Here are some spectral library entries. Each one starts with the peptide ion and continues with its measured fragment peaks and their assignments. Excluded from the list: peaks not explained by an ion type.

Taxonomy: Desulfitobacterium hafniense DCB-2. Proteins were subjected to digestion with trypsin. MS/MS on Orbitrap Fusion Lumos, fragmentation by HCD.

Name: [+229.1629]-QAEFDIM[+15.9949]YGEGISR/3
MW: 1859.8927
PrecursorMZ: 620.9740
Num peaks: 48
102.06 2 E immonium
120.08 13 F immonium
136.08 15 Y immonium
158.09 3 y1-17
175.12 9 y1
187.07 3 int GE
201.12 3 int IS
221.09 3 int YG
230.17 8 tag ion
244.09 6 int GEG
245.13 8 y2-17
261.13 1 int IM[+15.9949]
262.15 6 y2
263.10 9 int FD
283.11 4 int M[+15.9949]Y-28
311.11 1 int M[+15.9949]Y
330.24 4 a1
350.14 1 int YGE
357.18 1 int GEGI
358.23 14 b1
375.24 1 y3
401.27 2 a2
407.16 3 int YGEG
414.25 1 y4-18
415.23 2 y4-17
429.27 14 b2
432.26 18 y4
530.32 6 a3
543.29 2 y5-18
558.31 39 b3
561.30 7 y5
600.31 4 y6-18
601.30 2 y6-17
618.32 33 y6
677.39 3 a4
705.38 9 b4
763.38 2 y7-18
764.37 2 y7-17
781.39 37 y7
802.40 2 b5-18
820.41 100 b5
864.42 17 y8-64
905.50 3 a6
928.42 4 y8
933.49 13 b6
977.51 2 y9-64
1016.53 2 b7-64
1080.53 2 b7
Probability correct: 99%

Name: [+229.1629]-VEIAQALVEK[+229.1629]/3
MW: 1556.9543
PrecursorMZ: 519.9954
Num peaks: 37
101.07 12 Q immonium
157.13 4 int IA-28
172.11 2 int AQ-28
185.13 3 int IA
185.17 8 int LV-28
200.10 10 int AQ
201.12 4 int VE-28
213.16 2 int LV
229.12 2 int VE
230.17 12 tag ion
244.16 1 y2-18^2+
301.25 1 a1
313.19 1 int IAQ
329.24 4 b1
376.28 37 y1
430.29 3 a2
458.29 43 b2
487.31 11 y2-18
505.32 100 y2
543.38 8 a3
553.36 2 b3-18
571.37 78 b3
586.38 2 y3-18
604.39 78 y3
614.41 4 a4
624.40 2 b4-18
642.41 80 b4
717.48 20 y4
742.47 11 a5
770.47 75 b5
788.51 11 y5
813.51 5 a6
824.48 4 b6-17
841.50 64 b6
926.59 1 a7
937.56 2 b7-17
954.59 8 b7
Probability correct: 99%